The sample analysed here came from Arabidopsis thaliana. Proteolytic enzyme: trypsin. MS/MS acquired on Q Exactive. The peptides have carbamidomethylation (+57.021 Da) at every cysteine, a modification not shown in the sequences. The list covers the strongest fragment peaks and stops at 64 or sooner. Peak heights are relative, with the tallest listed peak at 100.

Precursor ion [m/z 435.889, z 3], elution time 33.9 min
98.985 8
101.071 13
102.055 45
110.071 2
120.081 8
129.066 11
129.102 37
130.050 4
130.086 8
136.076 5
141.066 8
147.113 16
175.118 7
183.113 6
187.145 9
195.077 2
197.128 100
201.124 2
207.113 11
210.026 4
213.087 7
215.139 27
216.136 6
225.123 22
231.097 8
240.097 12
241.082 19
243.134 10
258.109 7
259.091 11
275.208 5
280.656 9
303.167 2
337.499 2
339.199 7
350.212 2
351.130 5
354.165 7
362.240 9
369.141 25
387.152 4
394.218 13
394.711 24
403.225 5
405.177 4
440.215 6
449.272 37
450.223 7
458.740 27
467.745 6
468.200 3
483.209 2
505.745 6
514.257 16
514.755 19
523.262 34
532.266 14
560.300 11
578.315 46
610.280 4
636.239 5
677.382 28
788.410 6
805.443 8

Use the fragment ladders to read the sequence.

Precursor at m/z 435.889 and 3+, hence neutral mass 1304.645 Da.

Beginning at water plus a proton (19.018), read the y ions from the C-terminus:
y1 147.113: +128.095 = K
y2 275.208: +128.095 = K
y3 362.240: +87.032 = S
y4 449.272: +87.032 = S
y5 578.315: +129.043 = E
y6 677.382: +99.067 = V
y7 805.443: +128.061 = Q
Step from the last y ion to MH+: 500.21 = an open gap

Result: {500.21}QVESSKK, incomplete where a mass is shown.

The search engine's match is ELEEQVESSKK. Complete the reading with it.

ELEE accounts for the 500.21 gap (calc. 500.212).
The peptide's calculated mass is 1304.646 Da.

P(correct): 99%
Annotation: 578.315 (y5+); 102.055 (a1+); 449.272 (y4+); 129.102 (y1-H2O+); 523.262 (y9-H2O++); 677.382 (y6+); 215.139 (a2+); 458.740 (y8-H2O++); 369.141 (internal EEQ-H2O); 394.711 (y7-NH3++); 225.123 (b2-H2O+); 241.082 (internal EE-H2O); 147.113 (y1+); 532.266 (y9++); 394.218 (y7-H2O++); 101.071 (Imm-Q); 240.097 (internal EQ-H2O); 560.300 (y5-H2O+); 259.091 (internal EE); 243.134 (b2+); 362.240 (y3+); 280.656 (y5-H2O++); 231.097 (internal EE-CO); 805.443 (y7+); 130.086 (y1-NH3+); 258.109 (internal EQ); 339.199 (y6++); 354.165 (b3-H2O+); 216.136 (y4-H2O++); 788.410 (y7-NH3+); 467.745 (y8++); 275.208 (y2+); 403.225 (y7++); 387.152 (internal EEQ); 483.209 (b4-H2O+); 303.167 (internal SSK)